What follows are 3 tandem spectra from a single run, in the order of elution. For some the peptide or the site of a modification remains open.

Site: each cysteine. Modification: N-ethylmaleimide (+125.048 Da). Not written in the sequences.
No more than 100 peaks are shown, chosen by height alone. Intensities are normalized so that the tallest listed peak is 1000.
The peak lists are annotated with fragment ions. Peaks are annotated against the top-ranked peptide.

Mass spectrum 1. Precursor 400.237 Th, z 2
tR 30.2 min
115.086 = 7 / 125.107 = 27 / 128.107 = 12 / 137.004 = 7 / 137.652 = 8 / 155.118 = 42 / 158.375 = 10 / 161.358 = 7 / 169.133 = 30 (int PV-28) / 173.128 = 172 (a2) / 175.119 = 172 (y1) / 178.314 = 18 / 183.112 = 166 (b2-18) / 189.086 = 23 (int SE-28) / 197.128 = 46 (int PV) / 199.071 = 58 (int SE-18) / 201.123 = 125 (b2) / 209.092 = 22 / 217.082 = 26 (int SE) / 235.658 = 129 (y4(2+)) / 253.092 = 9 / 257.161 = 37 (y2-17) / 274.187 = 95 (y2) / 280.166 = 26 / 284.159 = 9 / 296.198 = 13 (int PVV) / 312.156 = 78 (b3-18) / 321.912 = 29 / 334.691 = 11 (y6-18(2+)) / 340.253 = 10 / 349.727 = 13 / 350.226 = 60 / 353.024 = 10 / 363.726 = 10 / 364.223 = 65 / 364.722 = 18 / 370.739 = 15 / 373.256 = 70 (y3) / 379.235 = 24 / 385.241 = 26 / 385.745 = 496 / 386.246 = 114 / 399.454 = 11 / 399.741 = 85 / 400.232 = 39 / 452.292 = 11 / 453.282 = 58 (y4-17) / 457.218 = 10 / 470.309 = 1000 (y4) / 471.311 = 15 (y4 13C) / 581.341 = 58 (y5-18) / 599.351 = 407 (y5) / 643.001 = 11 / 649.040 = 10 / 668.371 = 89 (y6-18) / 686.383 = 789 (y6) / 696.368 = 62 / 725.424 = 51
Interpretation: LSEPVVR (confidence 98%)
Mods: none; Cleavages seen: 6 of 6; Measured neutral mass: 798.459 Da

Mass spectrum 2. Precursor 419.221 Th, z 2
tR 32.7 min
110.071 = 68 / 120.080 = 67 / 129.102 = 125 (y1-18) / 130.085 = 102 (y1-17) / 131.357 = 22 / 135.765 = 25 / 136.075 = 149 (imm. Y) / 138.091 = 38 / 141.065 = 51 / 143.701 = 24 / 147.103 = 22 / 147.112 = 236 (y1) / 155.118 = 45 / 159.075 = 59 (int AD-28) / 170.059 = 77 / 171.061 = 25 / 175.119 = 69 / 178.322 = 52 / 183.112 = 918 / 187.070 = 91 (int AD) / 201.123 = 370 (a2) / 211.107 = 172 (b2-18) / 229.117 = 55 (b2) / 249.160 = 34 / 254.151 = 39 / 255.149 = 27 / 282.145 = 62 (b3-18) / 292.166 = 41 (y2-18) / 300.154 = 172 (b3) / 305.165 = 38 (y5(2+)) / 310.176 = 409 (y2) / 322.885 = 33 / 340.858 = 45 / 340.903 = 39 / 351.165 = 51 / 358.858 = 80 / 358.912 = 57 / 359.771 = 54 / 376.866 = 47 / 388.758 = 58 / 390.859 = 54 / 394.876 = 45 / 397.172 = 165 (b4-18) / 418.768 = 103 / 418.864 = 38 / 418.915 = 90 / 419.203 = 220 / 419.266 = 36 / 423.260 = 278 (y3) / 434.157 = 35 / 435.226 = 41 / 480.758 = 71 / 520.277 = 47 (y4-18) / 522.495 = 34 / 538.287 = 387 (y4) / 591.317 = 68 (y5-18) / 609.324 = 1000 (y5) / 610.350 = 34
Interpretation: EVADLYK (confidence 80%)
Measured neutral mass: 836.427 Da

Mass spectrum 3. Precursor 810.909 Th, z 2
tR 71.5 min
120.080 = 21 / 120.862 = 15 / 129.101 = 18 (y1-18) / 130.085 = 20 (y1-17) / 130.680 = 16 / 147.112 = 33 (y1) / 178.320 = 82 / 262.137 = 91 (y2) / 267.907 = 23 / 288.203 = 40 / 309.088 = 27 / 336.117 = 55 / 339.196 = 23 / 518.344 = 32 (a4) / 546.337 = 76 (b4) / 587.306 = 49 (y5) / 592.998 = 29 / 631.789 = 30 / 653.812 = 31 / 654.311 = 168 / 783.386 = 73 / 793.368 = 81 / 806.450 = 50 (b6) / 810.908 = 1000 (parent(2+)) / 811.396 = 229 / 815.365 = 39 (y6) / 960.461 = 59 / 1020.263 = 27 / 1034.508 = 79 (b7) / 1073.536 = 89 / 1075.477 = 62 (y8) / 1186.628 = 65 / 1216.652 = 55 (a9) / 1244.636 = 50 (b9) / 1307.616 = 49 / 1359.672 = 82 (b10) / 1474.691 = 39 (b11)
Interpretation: RIYIPYCPIDDK (confidence 90%)
Mods: only the fixed ones; Cleavages seen: 6 of 11; Measured neutral mass: 1619.803 Da

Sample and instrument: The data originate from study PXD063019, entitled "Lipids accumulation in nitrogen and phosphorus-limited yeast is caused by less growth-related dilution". Organisms in this study: Yarrowia lipolytica and Rhodotorula toruloides. The study tests whether lipid accumulation in nitrogen- or phosphorus-limited oleaginous yeasts comes from higher lipid biosynthetic flux or from less dilution by growth, using 13C-glucose tracing and quantitative proteomics in Rhodotorula toruloides and Yarrowia lipolytica. These runs are label-free, absolute-quantification proteomics of R. toruloides lysate spiked with the UPS2 standard and fractionated by reverse-phase HPLC. Experimental condition: strain: IFO0880; material: cells; method: label-free data-dependent acquisition, Orbitrap Fusion Lumos. enzyme=trypsin. Method used for fragmentation: HCD.